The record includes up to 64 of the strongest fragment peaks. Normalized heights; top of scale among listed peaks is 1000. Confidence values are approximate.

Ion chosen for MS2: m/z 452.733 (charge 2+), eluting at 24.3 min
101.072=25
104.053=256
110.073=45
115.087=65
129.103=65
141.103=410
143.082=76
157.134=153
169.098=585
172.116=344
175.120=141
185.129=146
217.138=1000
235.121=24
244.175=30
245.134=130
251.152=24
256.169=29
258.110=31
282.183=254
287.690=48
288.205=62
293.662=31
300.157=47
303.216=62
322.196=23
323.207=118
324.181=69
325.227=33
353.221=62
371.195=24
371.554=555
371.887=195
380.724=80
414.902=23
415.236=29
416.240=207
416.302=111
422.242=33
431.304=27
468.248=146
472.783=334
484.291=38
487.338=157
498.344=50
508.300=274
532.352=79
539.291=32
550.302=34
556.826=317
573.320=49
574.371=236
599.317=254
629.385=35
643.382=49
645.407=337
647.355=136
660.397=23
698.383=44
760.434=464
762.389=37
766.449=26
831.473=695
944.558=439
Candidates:
  AADPFDLR - 90%
Modified residues: none; Elemental formula: C40H61N11O13; Calculated mass: 903.4450 Da; Explained intensity: 7%; Bonds covered: 5 of 7; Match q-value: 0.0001; Taxon: Acididesulfobacillus acetoxydans; Neutral mass: 903.451 Da
Assigned peaks: 175.120 y1, 647.355 y5, 143.082 b2, 324.181 y5^2+, 115.087 a2, 288.205 y2, 762.389 y6, 550.302 y4, 258.110 b3
Probably co-isolated: MLPALADASALKR, 3+, precursor 452.93. Ions: 245.134 b2, 303.216 y2, 416.302 y3, 487.338 y4, 574.371 y5, 645.407 y6, 760.434 y7, 831.473 y8, 944.558 y9

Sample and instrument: Organism of origin: Acididesulfobacillus acetoxydans. Acididesulfobacillus acetoxydans, an acidophilic sulfate reducer, was grown with nitrate or sulfate as electron acceptor to find enzymes of dissimilatory nitrate reduction to ammonium. Comparative proteomics of four biological replicates per condition was performed. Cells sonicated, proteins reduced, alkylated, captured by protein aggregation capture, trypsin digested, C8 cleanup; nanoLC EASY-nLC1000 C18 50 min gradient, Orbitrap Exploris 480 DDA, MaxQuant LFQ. Sample details: strain: DSM 29876; material: cells; medium: anoxic basal medium with glycerol and yeast extract; time: mid-exponential phase; treatment: sulfate as electron acceptor (20 mM sulfate). Protease for the digest: trypsin. MS/MS on Orbitrap Exploris 480, fragmentation by HCD.